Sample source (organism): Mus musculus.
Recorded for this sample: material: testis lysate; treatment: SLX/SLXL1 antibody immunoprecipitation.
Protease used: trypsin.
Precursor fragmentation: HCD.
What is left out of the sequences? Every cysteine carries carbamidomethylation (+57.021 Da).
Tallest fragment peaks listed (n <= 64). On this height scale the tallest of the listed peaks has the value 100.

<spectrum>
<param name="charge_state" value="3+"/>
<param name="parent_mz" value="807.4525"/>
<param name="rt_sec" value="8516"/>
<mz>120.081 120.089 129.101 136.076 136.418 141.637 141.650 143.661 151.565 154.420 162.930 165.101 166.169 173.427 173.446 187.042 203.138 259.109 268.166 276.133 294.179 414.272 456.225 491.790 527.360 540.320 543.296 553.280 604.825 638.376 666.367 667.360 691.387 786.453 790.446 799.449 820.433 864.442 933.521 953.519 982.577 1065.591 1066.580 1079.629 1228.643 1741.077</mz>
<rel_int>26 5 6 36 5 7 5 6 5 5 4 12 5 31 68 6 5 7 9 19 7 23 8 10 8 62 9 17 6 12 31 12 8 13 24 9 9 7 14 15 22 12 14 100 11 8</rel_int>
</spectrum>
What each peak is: {"y4": 414.272, "y5": 527.360, "y7": 786.453, "y9": 982.577, "y9++": 491.790, "y10": 1079.629, "y10++": 540.320, "b2": 276.133, "b5": 543.296, "b11": 1065.591, "b12": 1228.643, "y1-H2O": 129.101, "y6-NH3": 638.376, "b2-NH3": 259.109, "b9-NH3": 864.442, "internal PAV": 268.166, "internal PPV": 294.179, "internal PVMQ": 456.225, "internal PPVMQ": 553.280, "internal PPVMQL": 666.367, "imm F": 120.081, "imm Y": 136.076}
Best match: FQPAVGPPSLAYLPPVMQLPGLK
ID confidence: 90%
Error: +0.8 ppm | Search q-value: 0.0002 | Protein: Inactive serine/threonine-protein kinase TEX14 (Tex14, Q7M6U3) | Protein's organism: Mus musculus | Measured neutral mass: 2419.336 Da | Residues the ladder does not order: F1-Q2, P3-V5, G6-A11, P15-V16, M17-Q18, P20-K23